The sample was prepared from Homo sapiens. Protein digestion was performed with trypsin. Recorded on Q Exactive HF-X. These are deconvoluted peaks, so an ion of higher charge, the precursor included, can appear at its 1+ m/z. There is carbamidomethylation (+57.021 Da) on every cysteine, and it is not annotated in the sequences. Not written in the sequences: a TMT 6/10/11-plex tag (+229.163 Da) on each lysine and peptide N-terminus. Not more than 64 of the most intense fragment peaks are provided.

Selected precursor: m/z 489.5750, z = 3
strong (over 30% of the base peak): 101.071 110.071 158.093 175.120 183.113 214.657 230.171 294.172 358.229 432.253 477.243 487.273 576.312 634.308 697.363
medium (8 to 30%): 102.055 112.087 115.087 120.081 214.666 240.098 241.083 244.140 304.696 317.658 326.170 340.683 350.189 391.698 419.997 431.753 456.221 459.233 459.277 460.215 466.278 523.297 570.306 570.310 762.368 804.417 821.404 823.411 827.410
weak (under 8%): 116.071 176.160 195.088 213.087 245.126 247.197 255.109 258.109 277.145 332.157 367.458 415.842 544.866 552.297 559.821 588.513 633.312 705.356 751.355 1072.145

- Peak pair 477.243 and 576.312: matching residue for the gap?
  The spacing of 99.069 matches valine (V), whose residue mass is 99.068.

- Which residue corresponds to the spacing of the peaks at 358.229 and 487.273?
  That is a gap of 129.044, so it matches glutamate (E) (residue mass 129.043).

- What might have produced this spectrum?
  QEM[+15.9949]QEVQSSR 99%

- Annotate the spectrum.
  101.071 = imm Q; 102.055 = imm E; 112.087 = imm R-NH3; 158.093 = y1-NH3; 175.120 = y1; 230.171 = tag ion; 244.140 = y2-H2O; 245.126 = y2-NH3; 332.157 = y3-NH3; 358.229 = b1; 459.233 = y4-H2O; 459.277 = a2; 460.215 = y4-NH3; 477.243 = y4; 487.273 = b2; 570.310 = b3-CH4SO; 576.312 = y5; 634.308 = b3; 705.356 = y6; 762.368 = b4; 827.410 = b5-CH4SO

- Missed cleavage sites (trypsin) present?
  Missed sites: 0.

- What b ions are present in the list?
  b1, b2, b3 and b4.